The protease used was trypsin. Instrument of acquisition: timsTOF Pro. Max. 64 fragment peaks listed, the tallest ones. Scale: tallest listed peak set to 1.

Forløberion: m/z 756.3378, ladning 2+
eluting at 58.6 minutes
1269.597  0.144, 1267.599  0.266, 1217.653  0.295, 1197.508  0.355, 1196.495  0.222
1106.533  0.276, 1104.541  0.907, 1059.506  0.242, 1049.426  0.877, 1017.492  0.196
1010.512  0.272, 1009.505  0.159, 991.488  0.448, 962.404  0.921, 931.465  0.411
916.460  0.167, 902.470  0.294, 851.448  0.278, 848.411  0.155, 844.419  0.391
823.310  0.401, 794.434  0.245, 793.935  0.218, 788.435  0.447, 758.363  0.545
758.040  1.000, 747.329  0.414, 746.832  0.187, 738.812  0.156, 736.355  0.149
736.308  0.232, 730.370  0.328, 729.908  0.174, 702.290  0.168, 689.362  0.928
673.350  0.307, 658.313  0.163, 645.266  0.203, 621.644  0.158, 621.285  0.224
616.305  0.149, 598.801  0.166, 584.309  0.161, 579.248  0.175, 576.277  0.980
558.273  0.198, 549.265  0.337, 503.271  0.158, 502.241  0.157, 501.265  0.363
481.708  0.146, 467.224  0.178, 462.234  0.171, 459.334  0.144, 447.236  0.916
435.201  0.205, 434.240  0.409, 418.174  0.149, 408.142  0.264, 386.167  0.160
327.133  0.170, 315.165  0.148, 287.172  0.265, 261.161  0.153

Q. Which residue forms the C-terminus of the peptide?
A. K, lysine.

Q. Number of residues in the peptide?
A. Peptide length = 12 residues.

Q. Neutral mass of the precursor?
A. 1510.661 Da; that is (m/z − 1.00728) times 2.

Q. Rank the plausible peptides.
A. DEYSDNVLEWNK (confident, 99%)

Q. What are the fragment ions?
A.
y3	447.236
y4	576.277
y5	689.362
y6	788.435
y7	902.470
y8	1017.492
y9	1104.541
y10	1267.599
b3	408.142
b7	823.310
y4-H2O	558.273
precursor-H2O(2+)	747.329
Looks chimeric with: SGGLFSPEDWQC[Carbamidomethyl]K/2 at m/z 755.84, with b4 315.165, y3 435.201, b5 462.234, b6 549.265, y4 621.285, y5 736.308, y7 962.404